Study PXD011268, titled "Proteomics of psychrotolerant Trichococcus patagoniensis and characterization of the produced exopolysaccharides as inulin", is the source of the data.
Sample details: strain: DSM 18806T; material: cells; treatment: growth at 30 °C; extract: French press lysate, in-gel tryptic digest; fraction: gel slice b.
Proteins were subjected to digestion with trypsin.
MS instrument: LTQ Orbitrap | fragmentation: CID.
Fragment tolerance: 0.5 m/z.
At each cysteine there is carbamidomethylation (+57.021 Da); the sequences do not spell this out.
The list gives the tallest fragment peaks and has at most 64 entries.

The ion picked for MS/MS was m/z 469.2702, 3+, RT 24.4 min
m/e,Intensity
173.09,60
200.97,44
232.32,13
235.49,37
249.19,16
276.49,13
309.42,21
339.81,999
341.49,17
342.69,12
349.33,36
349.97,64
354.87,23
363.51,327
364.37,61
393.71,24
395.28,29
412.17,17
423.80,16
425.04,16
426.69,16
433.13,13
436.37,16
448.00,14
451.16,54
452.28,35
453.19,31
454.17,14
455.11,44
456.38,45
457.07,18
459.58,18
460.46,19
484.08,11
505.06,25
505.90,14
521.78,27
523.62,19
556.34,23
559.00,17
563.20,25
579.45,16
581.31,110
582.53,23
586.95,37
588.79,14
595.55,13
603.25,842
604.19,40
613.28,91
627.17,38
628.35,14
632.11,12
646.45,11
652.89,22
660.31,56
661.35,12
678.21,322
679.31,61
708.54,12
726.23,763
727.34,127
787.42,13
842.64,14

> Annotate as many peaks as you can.
| m/z | ion |
|---|---|
| 521.78 | y9++ |
| 603.25 | y10++ +Y |
| 652.89 | y11++ +V |
| 613.28 | y5-NH3 |
| 173.09 | a2 |

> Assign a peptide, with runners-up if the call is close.
TVYVTPDKELIK
ID confidence: 0.85

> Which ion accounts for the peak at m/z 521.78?
What appears at m/z 521.78 is y9++, namely the last 9 residues (VTPDKELIK), charge 2+.

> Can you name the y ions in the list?
y9, y10 and y11.

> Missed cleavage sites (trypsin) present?
Yes, 1; the enzyme did not cut after K8.

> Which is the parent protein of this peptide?
Rqc2 homolog RqcH (rqcH, A0A2T5IL44), residues 551 to 562.